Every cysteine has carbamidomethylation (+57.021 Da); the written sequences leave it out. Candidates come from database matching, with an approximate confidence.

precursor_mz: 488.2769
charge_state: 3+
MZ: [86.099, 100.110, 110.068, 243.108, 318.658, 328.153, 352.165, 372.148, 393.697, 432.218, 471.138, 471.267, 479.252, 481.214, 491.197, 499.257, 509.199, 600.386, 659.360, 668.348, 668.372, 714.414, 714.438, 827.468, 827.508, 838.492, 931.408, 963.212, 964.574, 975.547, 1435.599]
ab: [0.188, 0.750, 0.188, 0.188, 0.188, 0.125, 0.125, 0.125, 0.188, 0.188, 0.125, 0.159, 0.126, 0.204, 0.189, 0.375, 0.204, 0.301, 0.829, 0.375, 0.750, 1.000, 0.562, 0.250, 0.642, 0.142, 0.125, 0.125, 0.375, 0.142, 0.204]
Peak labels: 600.39 (y_5); 714.41 (y_6); 827.51 (y_7); 964.57 (y_8); 668.37 (y_12++); 499.26 (b_5); 318.66 (b_6++); 432.22 (b_8++); 659.36 (y_12-H2O++); 100.11 (a_1); 243.11 (int(GGQ)); 86.10 (imm(L/I))
Candidates:
#1 (+28.03)-VEGGQHLNVNVLR | 40%
#2 something else | 60%

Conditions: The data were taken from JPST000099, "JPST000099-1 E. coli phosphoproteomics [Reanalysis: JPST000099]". Source organism: Escherichia coli. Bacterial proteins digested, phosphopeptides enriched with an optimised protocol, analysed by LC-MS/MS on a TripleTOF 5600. The sample: extract: phosphopeptide enrichment. The peptides result from digestion with trypsin. Spectra from TripleTOF 5600.